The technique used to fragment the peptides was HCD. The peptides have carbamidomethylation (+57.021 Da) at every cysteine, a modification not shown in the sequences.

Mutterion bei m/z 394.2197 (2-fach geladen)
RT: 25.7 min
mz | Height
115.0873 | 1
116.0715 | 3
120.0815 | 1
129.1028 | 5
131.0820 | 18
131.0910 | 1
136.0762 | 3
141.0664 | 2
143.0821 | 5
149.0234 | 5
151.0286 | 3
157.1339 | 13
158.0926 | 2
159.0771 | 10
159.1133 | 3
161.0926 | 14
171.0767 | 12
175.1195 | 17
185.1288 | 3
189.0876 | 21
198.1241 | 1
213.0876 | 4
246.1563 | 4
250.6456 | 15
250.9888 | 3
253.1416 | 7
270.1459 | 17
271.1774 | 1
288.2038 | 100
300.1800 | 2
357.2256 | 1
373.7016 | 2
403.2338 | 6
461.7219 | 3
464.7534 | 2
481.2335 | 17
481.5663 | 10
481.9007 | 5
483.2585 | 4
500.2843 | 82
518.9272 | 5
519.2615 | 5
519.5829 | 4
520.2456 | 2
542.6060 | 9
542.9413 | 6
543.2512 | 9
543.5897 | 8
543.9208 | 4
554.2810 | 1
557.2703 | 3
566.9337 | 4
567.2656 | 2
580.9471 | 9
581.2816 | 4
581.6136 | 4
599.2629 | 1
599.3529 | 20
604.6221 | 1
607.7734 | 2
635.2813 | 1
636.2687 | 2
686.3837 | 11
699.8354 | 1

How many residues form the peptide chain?
7 residues in total.

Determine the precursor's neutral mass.
786.425 Da, i.e. (m/z − 1.00728) × 2.

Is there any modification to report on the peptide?
No.

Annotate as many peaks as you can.
175.1195 [y1 +R], 288.2038 [y2 +I], 403.2338 [y3 +D], 500.2843 [y4 +P], 250.6456 [y4++], 599.3529 [y5 +V], 300.1800 [y5++], 686.3837 [y6 +S], 189.0876 [b2 +TS], 158.0926 [y1-NH3], 271.1774 [y2-NH3], 483.2585 [y4-NH3], 171.0767 [b2-H2O], 270.1459 [b3-H2O], 161.0926 [a2], 213.0876 [internal PD]

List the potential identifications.
  TSVPDIR - near certain

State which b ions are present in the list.
b2.